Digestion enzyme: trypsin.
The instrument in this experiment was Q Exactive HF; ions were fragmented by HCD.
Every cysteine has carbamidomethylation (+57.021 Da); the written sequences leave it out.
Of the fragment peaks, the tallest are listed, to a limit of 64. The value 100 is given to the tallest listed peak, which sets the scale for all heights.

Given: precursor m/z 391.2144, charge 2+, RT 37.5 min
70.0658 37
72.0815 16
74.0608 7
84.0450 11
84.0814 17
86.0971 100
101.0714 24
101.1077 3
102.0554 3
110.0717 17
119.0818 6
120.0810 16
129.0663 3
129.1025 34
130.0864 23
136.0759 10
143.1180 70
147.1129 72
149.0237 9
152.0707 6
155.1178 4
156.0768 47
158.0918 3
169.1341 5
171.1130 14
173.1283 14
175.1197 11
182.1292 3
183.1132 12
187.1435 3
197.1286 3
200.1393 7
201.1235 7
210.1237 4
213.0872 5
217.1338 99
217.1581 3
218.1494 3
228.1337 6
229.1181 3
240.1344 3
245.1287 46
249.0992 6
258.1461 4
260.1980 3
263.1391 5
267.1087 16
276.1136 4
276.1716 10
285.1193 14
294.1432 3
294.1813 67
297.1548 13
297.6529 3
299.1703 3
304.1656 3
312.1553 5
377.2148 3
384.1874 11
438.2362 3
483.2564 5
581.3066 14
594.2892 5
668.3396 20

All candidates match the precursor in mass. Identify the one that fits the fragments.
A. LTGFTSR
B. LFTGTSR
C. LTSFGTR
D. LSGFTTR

Best fit: D
b and y ions with a match: 2 for A, 2 for B, 3 for C and 6 for D.

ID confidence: confident, 98%
Peaks accounted for: 74.0608 immonium T; 86.0971 immonium L/I; 120.0810 immonium F; 158.0918 y1-NH3; 173.1283 a2; 175.1197 y1; 183.1132 b2-H2O; 201.1235 b2; 240.1344 b3-H2O; 258.1461 b3; 377.2148 y3; 581.3066 y5; 668.3396 y6